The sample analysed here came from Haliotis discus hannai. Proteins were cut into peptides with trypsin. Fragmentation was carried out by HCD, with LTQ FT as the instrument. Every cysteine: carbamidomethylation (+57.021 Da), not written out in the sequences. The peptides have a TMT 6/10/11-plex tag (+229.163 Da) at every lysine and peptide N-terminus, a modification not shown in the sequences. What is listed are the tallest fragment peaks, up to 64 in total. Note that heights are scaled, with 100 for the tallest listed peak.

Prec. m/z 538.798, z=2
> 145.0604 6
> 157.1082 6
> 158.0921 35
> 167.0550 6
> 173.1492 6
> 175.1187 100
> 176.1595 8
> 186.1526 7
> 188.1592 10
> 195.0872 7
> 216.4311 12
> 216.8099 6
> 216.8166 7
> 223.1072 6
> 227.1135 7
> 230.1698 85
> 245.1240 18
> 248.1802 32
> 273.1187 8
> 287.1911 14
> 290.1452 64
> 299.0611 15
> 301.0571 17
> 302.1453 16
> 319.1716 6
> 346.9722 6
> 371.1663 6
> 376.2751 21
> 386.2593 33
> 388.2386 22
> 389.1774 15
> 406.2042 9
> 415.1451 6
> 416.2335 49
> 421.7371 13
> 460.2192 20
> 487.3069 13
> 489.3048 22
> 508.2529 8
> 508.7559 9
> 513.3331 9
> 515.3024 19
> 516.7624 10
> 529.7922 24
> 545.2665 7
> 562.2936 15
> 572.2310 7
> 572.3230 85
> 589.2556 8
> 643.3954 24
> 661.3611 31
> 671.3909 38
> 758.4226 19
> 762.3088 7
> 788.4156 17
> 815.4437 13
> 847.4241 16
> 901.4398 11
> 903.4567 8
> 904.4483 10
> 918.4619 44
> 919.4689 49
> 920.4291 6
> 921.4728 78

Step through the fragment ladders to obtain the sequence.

With a charge of 2+, the precursor at m/z 538.798 amounts to 1075.581 Da as a neutral molecule.

y series, read from the C-terminus, starting from water plus a proton (19.018):
y1 175.1187: +156.1009 = R
y3 319.1716: +144.0529 = possibly G + S (order not shown)
y4 406.2042: +87.0326 = S
y(n) 562.2936: +156.0894 = possibly R, or G + V (order not shown)
y(n) 661.3611: +99.0675 = V
Whole peptide (MH+) minus the last y ion: 415.23 = possibly W, or A + D, or E + G, after taking off the terminal +229.16 (order not shown)

Take a proton (1.007) as the start and read the b series from the N-terminus:
b1 287.1911: +286.1838 = G with the terminal +229.16
b2 416.2335: +129.0424 = E
b3 515.3024: +99.0689 = V
b4 572.3230: +57.0206 = G
b5 671.3909: +99.0679 = V
b6 758.4226: +87.0317 = S
b7 815.4437: +57.0211 = G
Difference between MH+ less water and the last b ion: 243.13 = possibly R + S (order not shown)

Given the precursor mass, the b ion at 815.4437 and the y ion at 175.1187 break bonds that are 87.03 apart: S

Peptide matched to the spectrum: GEVGVSGSR, computed mass 1075.582 Da.

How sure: 0.99
Annotated peaks:
  145.0604 int(SG)
  157.1082 y(1)-H2O
  158.0921 y(1)-NH3
  175.1187 y(1)
  230.1698 tag ion
  245.1240 y(2)-NH3
  287.1911 b(1)
  302.1453 y(3)-NH3
  319.1716 y(3)
  388.2386 a(2)
  389.1774 y(4)-NH3
  406.2042 y(4)
  416.2335 b(2)
  487.3069 a(3)
  515.3024 b(3)
  529.7922 precursor-H2O(2+)
  545.2665 y(6)-NH3
  562.2936 y(6)
  572.3230 b(4)
  643.3954 a(5)
  661.3611 y(7)
  671.3909 b(5)
  758.4226 b(6)
  815.4437 b(7)